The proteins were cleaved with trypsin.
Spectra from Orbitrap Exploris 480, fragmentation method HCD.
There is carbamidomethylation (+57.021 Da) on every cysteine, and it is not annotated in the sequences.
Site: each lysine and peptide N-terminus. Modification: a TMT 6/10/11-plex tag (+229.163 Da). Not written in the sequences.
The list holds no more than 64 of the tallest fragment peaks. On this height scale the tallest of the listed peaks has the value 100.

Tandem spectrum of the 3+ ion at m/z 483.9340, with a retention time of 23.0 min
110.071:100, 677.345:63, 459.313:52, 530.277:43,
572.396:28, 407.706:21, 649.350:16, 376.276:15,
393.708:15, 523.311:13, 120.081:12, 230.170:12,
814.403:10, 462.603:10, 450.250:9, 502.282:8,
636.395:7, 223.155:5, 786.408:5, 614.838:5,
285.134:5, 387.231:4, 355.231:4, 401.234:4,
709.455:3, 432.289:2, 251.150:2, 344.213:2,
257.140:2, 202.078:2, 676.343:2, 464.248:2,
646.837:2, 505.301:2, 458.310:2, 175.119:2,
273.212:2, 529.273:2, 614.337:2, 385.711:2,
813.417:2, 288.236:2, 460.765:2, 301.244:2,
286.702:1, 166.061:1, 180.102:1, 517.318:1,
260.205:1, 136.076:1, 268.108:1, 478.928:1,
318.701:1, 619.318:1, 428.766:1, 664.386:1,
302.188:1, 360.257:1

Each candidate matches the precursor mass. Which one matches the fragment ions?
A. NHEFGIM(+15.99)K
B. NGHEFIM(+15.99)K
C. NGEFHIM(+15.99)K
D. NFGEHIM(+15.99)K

C, which is NGEFHIM(+15.99)K. Matches (b and y ions) = 8 for A, 9 for B, 13 for C and 10 for D.

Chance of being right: 0.99
Peak labels: 110.071 [immonium H] | 677.345 [b4] | 459.313 [y2-CH4SO] | 530.277 [b3] | 572.396 [y3-CH4SO] | 407.706 [b5++] | 649.350 [a4] | 376.276 [y1] | 523.311 [y2] | 120.081 [immonium F] | 230.170 [cleaved tag] | 814.403 [b5] | 462.603 [precursor-CH4SO+++] | 502.282 [a3] | 636.395 [y3] | 223.155 [internal-HI-CO] | 786.408 [a5] | 285.134 [internal-FH] | 387.231 [y4++] | 355.231 [y4-CH4SO++] | 401.234 [b2] | 709.455 [y4-CH4SO] | 251.150 [internal-HI] | 344.213 [b1] | 257.140 [internal-FH-CO] | 464.248 [b6++] | 505.301 [y2-H2O] | 460.765 [y5++] | 286.702 [y3-CH4SO++] | 318.701 [y3++] | 428.766 [y5-CH4SO++]